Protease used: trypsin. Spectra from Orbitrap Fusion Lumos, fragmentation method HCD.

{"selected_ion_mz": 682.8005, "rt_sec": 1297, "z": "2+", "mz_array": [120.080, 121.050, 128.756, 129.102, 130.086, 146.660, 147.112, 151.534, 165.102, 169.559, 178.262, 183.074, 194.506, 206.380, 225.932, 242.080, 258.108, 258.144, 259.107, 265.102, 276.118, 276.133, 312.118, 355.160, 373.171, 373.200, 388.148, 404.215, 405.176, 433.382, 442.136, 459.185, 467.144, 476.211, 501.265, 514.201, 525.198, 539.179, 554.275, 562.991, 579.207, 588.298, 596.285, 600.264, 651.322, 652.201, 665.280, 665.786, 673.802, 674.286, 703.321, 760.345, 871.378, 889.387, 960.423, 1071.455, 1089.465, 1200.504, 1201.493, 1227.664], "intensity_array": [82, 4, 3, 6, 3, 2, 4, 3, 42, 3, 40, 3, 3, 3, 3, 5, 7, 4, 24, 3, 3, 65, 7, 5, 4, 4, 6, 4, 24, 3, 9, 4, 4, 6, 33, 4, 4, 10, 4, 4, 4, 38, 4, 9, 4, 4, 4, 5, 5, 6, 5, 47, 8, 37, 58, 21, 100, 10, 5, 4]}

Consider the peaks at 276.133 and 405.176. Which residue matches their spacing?
Gap: 129.043 | Match: glutamate (E) | Residue mass: 129.043

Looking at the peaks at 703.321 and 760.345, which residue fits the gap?
Spacing 57.024 -> glycine (G), residue mass 57.021.

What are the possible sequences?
{"FQEAEGDSPQEK": 0.99}

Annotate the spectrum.
120.080 [imm F], 129.102 [y1-H2O], 130.086 [y1-NH3], 147.112 [y1], 258.108 [int QE], 258.144 [y2-H2O], 259.107 [b2-NH3], 276.133 [b2], 355.160 [int PQE], 388.148 [b3-NH3], 404.215 [y3], 405.176 [b3], 459.185 [b4-NH3], 476.211 [b4], 501.265 [y4], 588.298 [y5], 600.264 [y11-H2O 2+], 674.286 [p-NH3 2+], 703.321 [y6], 760.345 [y7], 871.378 [y8-H2O], 889.387 [y8], 960.423 [y9]

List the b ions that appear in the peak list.
b2, b3 and b4.

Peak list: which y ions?
y1, y3, y4, y5, y6, y7, y8 and y9.

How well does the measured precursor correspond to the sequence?
The m/z calculates to 682.8019, so the error is -2.0 ppm.